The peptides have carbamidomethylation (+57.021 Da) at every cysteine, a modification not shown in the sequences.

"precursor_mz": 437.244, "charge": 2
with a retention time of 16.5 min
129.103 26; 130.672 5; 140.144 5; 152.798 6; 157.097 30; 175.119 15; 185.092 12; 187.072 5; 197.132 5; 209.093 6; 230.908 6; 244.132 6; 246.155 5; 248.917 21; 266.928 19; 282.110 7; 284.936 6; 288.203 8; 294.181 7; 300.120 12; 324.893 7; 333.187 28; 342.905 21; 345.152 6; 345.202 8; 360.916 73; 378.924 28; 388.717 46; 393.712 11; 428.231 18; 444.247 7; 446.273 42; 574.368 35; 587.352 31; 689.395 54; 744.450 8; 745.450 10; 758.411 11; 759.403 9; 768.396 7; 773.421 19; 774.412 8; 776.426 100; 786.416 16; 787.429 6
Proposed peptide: PSDKISAR
Est. probability: 99%
Modified residues: none; Formula: C36H64N12O13; Theoretical neutral mass: 872.4716 Da; Share of listed intensity explained: 51%; Observed mass: 872.473 Da; Cleavage: one end was not made by the enzyme; Order not shown by the fragments: none
Identified fragments:
y7: 776.43
y6: 689.40
y7²⁺: 388.72
y4: 446.27
y5: 574.37
a2: 157.10
y3: 333.19
y1: 175.12
b3: 300.12
b2: 185.09
y7-H2O: 758.41
y7-NH3: 759.40
y6²⁺: 345.20
b3-H2O: 282.11
int SDKI: 444.25
y2: 246.16

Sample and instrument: The digestion used trypsin. Instrument: LTQ Orbitrap Elite; fragmentation: HCD.